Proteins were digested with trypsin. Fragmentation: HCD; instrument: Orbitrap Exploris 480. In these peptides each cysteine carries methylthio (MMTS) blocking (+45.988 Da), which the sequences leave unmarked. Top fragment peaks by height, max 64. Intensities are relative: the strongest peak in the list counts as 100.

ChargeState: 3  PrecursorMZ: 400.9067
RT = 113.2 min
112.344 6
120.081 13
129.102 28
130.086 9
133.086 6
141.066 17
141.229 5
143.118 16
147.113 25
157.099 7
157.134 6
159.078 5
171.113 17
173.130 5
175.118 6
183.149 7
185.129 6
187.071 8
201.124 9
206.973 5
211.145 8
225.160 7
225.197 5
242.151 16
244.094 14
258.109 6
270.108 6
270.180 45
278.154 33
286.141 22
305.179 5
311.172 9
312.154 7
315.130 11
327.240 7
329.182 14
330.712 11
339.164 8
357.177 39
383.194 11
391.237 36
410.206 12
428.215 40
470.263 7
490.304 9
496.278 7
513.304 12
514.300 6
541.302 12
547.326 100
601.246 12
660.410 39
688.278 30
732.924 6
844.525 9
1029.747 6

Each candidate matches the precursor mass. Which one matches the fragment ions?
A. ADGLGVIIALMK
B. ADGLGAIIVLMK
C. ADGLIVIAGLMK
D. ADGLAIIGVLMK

D; ADGLAIIGVLMK. Series b and y, matched ions: 7 for A, 8 for B, 8 for C and 13 for D.

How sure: near certain, 99%
Ion assignments: y1-H2O+ = 129.10; y1-NH3+ = 130.09; int(GL-CO) = 143.12; y1+ = 147.11; int(GV) = 157.10; int(LA-CO) = 157.13; a2+ = 159.08; int(GL) = 171.11; int(LA) = 185.13; b2+ = 187.07; int(GLA) = 242.15; b3+ = 244.09; int(IGV) = 270.18; y2+ = 278.15; int(DGL) = 286.14; a4+ = 329.18; y6++ = 330.71; b4-H2O+ = 339.16; b4+ = 357.18; y3+ = 391.24; b5-H2O+ = 410.21; b5+ = 428.22; y4+ = 490.30; a6+ = 513.30; b6+ = 541.30; y5+ = 547.33; y6+ = 660.41; y8+ = 844.53